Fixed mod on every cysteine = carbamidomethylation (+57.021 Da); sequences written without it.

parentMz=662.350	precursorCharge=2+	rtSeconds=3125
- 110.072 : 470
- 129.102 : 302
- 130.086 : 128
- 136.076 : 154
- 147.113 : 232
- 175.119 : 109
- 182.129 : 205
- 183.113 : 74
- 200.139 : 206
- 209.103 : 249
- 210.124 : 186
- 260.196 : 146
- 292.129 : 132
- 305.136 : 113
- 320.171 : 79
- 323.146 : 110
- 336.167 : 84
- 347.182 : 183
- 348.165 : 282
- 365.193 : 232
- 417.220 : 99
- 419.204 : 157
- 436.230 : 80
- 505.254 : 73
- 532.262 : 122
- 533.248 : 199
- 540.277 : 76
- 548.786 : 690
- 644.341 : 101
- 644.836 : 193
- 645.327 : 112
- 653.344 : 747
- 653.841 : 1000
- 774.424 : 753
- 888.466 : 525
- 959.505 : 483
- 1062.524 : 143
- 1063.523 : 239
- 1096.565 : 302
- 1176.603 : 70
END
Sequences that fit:
#1 QVHANPFLQNR (confidence 99%)
PTMs: none | Formula: C58H90N20O16 | Theoretical neutral mass: 1322.6844 Da | Bonds covered: 6 of 10 | Species: Nematostella vectensis | Precursor neutral mass: 1322.685 Da | Peptide ends: one end was not made by the enzyme | Order taken from the database: Q1-V2, P6-L8, Q9-N10
Peak assignments: imm H = 110.072, y(1) = 175.119, a(2) = 200.139, HA internal = 209.103, b(2)-H2O = 210.124, HAN internal = 323.146, b(3)-H2O = 347.182, b(3)-NH3 = 348.165, b(3) = 365.193, y(3) = 417.220, b(4)-NH3 = 419.204, b(4) = 436.230, b(5)-H2O = 532.262, b(5)-NH3 = 533.248, y(9)-NH3^2 = 540.277, y(9)^2 = 548.786, parent-H2O^2 = 653.344, parent-NH3^2 = 653.841, y(6) = 774.424, y(7) = 888.466, y(8) = 959.505, y(9) = 1096.565

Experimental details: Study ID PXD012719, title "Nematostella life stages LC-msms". The sample derives from Nematostella vectensis. The protease used was trypsin. Instrument: Q Exactive; fragmentation: HCD.